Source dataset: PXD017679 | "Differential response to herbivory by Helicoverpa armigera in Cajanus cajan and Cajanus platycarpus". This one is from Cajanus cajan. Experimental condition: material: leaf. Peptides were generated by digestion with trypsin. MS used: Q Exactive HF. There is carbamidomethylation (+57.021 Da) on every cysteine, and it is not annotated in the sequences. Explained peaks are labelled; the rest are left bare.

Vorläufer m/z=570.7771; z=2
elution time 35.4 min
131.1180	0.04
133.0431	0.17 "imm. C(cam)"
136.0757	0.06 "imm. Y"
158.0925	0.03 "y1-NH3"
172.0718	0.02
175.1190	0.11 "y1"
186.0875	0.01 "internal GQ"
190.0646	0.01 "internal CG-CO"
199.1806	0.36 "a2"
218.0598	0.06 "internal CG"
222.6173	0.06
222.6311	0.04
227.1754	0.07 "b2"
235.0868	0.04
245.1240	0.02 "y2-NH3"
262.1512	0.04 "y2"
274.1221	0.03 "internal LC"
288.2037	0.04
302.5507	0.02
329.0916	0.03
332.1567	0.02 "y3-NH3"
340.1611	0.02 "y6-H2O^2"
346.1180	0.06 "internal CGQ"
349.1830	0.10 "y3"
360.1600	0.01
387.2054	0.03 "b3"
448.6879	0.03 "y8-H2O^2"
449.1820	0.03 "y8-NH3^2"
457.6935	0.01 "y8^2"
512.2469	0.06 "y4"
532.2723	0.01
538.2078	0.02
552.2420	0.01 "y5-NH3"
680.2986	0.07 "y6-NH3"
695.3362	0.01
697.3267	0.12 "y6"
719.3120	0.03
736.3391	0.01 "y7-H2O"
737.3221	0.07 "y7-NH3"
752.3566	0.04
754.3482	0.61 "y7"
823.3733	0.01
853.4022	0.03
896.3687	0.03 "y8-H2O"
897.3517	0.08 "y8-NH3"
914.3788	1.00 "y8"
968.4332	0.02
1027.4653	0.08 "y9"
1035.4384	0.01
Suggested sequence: LLCGQGYSSR
Assignment confidence: confident, 99%
Modifications: only the fixed ones
Elemental formula: C47H77N15O16S
Explained intensity: 88%
Cleavages seen: 8 of 9
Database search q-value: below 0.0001
From protein: Cucumisin (KK1_046791, A0A151QQD5)